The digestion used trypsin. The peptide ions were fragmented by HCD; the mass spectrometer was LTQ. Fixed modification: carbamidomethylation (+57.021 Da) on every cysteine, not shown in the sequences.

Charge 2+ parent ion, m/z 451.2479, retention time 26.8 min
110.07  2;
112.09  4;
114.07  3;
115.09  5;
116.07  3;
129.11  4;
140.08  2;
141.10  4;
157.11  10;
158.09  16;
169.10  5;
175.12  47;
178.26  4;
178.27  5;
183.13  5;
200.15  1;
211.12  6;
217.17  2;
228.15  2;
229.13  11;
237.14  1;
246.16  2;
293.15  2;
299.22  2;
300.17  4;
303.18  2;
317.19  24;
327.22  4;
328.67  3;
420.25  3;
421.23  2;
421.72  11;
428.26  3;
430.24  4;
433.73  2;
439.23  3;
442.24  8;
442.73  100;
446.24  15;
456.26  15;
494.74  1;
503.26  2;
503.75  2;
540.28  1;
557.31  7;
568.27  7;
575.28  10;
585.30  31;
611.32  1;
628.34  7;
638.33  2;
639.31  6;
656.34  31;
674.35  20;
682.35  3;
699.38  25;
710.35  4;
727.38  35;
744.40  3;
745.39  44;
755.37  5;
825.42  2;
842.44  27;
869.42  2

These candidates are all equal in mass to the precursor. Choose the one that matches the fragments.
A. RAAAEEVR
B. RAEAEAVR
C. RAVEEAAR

C = RAVEEAAR. Matching b and y ions: 5 for A, 5 for B and 15 for C.

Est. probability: 0.99
Annotated peaks: {"112.09": "Imm-R-NH3", "157.11": "y1-H2O", "158.09": "y1-NH3", "175.12": "y1", "200.15": "a2", "211.12": "b2-NH3", "228.15": "b2", "229.13": "y2-NH3", "246.16": "y2", "293.15": "b5++", "299.22": "a3", "300.17": "y3-NH3", "317.19": "y3", "327.22": "b3", "328.67": "b6++", "428.26": "a4", "439.23": "b4-NH3", "442.24": "precursor-H2O++", "442.73": "precursor-NH3++", "446.24": "y4", "456.26": "b4", "557.31": "a5", "568.27": "b5-NH3", "575.28": "y5", "585.30": "b5", "628.34": "a6", "638.33": "b6-H2O", "639.31": "b6-NH3", "656.34": "b6", "674.35": "y6", "699.38": "a7", "710.35": "b7-NH3", "727.38": "b7", "745.39": "y7"}